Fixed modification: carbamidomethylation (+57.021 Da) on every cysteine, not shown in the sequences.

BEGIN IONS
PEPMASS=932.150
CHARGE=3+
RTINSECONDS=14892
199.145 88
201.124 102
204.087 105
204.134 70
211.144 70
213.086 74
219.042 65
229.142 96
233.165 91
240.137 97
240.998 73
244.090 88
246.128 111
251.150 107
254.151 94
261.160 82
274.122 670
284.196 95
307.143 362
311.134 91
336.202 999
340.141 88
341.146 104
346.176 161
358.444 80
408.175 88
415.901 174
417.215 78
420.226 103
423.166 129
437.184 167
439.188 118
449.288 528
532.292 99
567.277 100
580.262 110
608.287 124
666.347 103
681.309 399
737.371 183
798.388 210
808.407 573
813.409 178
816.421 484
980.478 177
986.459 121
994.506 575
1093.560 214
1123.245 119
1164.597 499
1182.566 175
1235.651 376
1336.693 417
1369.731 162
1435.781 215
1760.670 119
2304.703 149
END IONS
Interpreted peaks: b3 at 336.202; int. CL at 274.122; y8 at 994.506; b4 at 449.288; y10 at 1164.597; y12 at 1336.693; y5 at 681.309; y11 at 1235.651; y2 at 307.143; y13 at 1435.781; y9 at 1093.560; int. CL-CO at 246.128; y4 at 580.262; int. HL at 251.150; y3 at 420.226; int. VT at 201.124; int. DQ at 244.090; b2 at 199.145
Top hit: VVHLLNDQHM[Oxidation]GVVTAAVSLITCLCK (99%)
Calculated mass: 2793.4340 Da
Matched intensity: 53%
Backbone bonds with an ion: 13 of 24
Protein's organism: Homo sapiens
Precursor neutral mass: 2793.428 Da

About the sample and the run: Organism of origin: Homo sapiens. Recorded for this sample: material: eutopic endometrial stromal cells; method: SILAC spike-in standard, Q Exactive LC-MS/MS. Enzyme used for proteolysis: trypsin. For these spectra the fragmentation method was HCD.